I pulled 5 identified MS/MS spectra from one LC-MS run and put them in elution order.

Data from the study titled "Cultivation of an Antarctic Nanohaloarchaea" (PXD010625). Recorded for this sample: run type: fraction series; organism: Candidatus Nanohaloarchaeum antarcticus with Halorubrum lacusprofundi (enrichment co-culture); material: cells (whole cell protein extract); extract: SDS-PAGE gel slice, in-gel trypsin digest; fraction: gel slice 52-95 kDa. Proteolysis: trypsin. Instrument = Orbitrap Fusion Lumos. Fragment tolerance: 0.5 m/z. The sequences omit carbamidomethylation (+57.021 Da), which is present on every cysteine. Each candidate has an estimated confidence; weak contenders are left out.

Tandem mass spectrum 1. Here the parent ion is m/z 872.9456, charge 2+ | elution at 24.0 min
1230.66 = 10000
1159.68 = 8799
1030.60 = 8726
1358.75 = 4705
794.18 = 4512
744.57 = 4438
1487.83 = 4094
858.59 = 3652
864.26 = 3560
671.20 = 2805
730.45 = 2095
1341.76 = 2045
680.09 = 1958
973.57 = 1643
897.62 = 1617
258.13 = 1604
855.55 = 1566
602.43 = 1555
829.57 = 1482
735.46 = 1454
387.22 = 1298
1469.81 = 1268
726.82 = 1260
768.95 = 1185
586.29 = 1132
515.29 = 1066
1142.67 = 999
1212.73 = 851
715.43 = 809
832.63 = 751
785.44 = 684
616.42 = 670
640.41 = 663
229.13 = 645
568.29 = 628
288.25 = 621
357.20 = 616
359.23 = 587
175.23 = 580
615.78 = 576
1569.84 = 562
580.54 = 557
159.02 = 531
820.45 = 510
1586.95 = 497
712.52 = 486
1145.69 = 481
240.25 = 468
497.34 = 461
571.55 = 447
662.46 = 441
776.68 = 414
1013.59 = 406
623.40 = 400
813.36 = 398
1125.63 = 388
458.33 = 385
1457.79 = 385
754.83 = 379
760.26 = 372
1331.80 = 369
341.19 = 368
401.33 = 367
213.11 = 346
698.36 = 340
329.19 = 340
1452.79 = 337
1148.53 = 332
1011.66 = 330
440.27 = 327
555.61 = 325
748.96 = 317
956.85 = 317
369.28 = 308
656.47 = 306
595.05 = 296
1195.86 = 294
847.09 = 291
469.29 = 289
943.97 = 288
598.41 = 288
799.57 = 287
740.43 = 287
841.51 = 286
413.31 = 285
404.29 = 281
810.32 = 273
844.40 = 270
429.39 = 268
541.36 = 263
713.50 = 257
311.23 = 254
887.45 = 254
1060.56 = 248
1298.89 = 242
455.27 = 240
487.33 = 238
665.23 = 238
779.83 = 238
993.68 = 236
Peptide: SAVEQAEGDKQSNIIR
Reliability: confident, 99%
Alternatives: none
Modifications: none; Share of listed intensity explained: 74%; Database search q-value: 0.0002; Precursor neutral mass: 1743.877 Da; Order not fixed by the main ion series: S12-N13
Labelled peaks:
159.02  b2
175.23  y1
240.25  b3-H2O
258.13  b3
288.25  y2
359.23  a4
369.28  b4-H2O
387.22  b4
401.33  y3
515.29  b5 or y4
568.29  b6-H2O
586.29  b6
602.43  y5
680.09  y12++
698.36  b7-NH3
712.52  y6-H2O
715.43  b7
730.45  y6
735.46  y13-H2O++
744.57  y13++
794.18  y14++
829.57  y15++
841.51  y7-NH3
858.59  y7
864.26  parent-H2O++
887.45  b9
973.57  y8
1013.59  y9-NH3
1030.60  y9
1125.63  b11-H2O
1142.67  y10-NH3
1159.68  y10
1212.73  y11-H2O or b12-H2O
1230.66  y11
1341.76  y12-NH3
1358.75  y12
1457.79  b14
1469.81  y13-H2O
1487.83  y13
1569.84  y14-NH3
1586.95  y14

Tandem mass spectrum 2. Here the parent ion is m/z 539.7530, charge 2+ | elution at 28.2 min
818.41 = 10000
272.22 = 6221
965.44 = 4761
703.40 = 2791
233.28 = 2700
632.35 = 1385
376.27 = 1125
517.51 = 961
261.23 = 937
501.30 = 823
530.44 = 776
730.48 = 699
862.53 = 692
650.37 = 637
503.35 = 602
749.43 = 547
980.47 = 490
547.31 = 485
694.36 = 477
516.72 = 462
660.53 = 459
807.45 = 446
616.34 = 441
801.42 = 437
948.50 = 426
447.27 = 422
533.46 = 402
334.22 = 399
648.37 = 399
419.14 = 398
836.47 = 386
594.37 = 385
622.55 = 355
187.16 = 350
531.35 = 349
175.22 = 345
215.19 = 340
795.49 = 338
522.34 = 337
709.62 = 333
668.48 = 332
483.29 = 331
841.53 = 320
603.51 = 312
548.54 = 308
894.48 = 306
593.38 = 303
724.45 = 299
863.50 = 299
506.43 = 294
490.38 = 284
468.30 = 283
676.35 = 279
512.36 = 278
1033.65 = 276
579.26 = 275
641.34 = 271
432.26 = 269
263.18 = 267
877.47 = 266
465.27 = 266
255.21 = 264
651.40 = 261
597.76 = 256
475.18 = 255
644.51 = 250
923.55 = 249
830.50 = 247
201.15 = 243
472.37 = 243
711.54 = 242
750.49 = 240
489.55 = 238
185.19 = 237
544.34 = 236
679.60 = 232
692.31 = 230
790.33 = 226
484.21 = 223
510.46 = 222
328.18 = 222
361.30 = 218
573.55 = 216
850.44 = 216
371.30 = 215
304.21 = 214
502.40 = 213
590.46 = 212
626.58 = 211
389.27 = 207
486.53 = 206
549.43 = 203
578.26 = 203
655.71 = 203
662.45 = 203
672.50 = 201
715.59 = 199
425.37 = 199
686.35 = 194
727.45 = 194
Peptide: IFDAMNDPR
Reliability: confident, 99%
Alternatives: none
Modifications: none; Share of listed intensity explained: 57%; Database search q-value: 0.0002; Precursor neutral mass: 1077.491 Da; Order not fixed by the main ion series: none
Labelled peaks:
175.22  y1
233.28  a2
255.21  y2-NH3
261.23  b2
272.22  y2
376.27  b3
447.27  b4
501.30  y4
502.40  y4 isotope
578.26  b5
632.35  y5
686.35  y6-NH3
692.31  b6
703.40  y6
790.33  b7-NH3
801.42  y7-NH3
807.45  b7
818.41  y7
948.50  y8-NH3
965.44  y8

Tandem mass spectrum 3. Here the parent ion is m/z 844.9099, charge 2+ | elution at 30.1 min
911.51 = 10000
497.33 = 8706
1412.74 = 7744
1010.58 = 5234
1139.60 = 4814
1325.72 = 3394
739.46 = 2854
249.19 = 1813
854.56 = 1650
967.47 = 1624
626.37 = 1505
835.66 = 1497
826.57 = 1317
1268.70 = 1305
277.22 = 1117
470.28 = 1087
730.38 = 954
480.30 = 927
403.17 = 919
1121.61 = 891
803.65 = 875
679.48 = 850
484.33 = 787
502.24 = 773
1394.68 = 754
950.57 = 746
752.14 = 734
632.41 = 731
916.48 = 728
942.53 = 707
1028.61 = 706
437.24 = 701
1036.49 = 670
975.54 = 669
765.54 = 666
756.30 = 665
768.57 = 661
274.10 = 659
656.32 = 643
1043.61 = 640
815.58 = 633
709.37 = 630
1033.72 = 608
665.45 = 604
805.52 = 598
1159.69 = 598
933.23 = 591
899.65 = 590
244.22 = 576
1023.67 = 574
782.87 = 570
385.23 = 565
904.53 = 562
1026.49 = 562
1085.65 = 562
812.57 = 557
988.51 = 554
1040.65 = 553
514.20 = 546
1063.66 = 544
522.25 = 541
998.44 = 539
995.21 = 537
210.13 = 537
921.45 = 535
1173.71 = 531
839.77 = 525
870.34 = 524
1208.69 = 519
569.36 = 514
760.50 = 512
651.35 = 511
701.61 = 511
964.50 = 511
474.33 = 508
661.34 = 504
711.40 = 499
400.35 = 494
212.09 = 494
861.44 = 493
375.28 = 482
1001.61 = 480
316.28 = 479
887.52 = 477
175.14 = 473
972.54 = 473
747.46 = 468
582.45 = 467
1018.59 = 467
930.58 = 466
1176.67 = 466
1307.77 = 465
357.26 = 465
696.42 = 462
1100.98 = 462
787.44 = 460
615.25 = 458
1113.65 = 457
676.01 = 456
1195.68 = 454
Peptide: YLSGEEVGDLEPPQR
Reliability: confident, 99%
Alternatives: none
Modifications: none; Share of listed intensity explained: 56%; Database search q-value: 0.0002; Precursor neutral mass: 1687.805 Da; Order not fixed by the main ion series: Y1-L2, P13-Q14
Labelled peaks:
175.14  y1
249.19  a2
277.22  b2
400.35  y3
403.17  b4-H2O
480.30  y4-NH3
497.33  y4
522.25  a5
626.37  y5
651.35  a6
661.34  b6-H2O
679.48  b6
739.46  y6
760.50  b7-H2O
854.56  y7
911.51  y8
950.57  b9
1010.58  y9
1063.66  b10
1121.61  y10-H2O
1139.60  y10
1268.70  y11
1307.77  y12-H2O
1325.72  y12
1394.68  y13-H2O
1412.74  y13

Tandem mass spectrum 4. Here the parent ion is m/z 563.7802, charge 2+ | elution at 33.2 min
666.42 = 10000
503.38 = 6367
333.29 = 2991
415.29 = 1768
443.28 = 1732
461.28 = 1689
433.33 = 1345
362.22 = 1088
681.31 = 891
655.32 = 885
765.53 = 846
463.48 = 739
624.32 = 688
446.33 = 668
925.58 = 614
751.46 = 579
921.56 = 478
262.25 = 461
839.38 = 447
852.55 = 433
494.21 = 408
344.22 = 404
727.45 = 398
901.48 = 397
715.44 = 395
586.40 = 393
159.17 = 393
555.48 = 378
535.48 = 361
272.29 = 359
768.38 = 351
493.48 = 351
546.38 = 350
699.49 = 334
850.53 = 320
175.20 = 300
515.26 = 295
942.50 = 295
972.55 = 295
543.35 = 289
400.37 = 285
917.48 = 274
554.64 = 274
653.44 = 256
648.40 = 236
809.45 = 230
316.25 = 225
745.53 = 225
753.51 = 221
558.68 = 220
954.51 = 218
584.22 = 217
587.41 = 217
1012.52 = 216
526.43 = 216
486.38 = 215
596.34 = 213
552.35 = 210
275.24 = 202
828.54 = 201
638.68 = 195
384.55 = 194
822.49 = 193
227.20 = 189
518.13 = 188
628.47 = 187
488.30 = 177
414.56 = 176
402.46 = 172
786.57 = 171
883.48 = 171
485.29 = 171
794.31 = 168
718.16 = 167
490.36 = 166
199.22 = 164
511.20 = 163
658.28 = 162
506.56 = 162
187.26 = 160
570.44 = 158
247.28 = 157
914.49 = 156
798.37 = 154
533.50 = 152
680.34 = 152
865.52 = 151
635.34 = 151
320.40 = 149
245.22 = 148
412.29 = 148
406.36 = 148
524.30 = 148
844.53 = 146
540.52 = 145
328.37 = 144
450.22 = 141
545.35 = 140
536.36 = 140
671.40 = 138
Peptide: (-17.03)-QYSVYGIASR
Reliability: confident, 99%
Alternatives: none
Modifications: cyclisation to pyroglutamate on the N-terminus; Share of listed intensity explained: 59%; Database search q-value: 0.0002; Precursor neutral mass: 1125.546 Da; Order not fixed by the main ion series: Q1-Y2
Labelled peaks:
175.20  y1
262.25  y2
275.24  b2
316.25  y3-NH3
333.29  y3
344.22  b3-H2O
362.22  b3
433.33  a4
443.28  b4-H2O
446.33  y4
461.28  b4
486.38  y5-NH3
503.38  y5
596.34  a5
624.32  b5
648.40  y6-H2O
666.42  y6
681.31  b6
765.53  y7
852.55  y8

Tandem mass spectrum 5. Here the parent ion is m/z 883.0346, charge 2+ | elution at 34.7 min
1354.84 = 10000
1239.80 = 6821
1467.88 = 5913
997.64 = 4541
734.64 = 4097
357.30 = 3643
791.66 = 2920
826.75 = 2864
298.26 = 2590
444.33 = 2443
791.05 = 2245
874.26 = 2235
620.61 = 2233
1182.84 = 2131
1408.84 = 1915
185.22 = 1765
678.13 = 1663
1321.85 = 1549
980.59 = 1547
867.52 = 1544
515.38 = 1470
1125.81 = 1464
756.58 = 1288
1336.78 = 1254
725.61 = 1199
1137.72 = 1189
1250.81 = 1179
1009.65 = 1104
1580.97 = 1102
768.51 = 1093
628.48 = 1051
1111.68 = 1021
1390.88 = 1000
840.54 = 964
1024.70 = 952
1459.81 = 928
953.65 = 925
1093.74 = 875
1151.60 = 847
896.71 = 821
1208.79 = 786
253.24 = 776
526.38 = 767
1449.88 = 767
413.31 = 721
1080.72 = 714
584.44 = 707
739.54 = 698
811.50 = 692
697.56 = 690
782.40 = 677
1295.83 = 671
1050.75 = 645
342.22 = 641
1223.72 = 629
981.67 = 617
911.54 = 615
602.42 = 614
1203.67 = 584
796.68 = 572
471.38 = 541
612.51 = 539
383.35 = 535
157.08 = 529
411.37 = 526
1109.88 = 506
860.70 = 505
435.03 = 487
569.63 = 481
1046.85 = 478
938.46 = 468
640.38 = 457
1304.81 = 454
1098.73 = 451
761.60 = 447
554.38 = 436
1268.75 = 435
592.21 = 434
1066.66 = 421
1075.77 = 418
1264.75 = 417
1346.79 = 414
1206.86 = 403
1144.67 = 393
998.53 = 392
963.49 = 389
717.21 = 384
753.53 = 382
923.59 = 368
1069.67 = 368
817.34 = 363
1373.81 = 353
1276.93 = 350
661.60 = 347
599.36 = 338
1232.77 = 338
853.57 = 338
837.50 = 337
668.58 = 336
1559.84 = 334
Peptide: IAILDGGKLQQIASPLK
Reliability: confident, 99%
Alternatives: none
Modifications: none; Share of listed intensity explained: 70%; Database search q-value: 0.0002; Precursor neutral mass: 1764.055 Da; Order not fixed by the main ion series: L9-Q10, P15-K17
Labelled peaks:
185.22  b2
298.26  b3
357.30  y3
383.35  a4
411.37  b4
444.33  y4
515.38  y5
526.38  b5
612.51  a7
620.61  y12++
628.48  y6
640.38  b7
678.13  y13++
725.61  y14-H2O++
734.64  y14++
739.54  y7-NH3
756.58  y7
768.51  b8
791.05  y15++
826.75  y16++
853.57  a9
867.52  y8-NH3
874.26  parent-H2O++
980.59  y9-NH3
997.64  y9
998.53  y9 isotope
1009.65  b10
1125.81  y10
1137.72  b11
1182.84  y11
1232.77  b12-H2O
1239.80  y12
1250.81  b12
1304.81  b13-NH3
1321.85  b13
1336.78  y13-H2O
1354.84  y13
1390.88  b14-H2O
1408.84  b14
1449.88  y14-H2O
1467.88  y14
1580.97  y15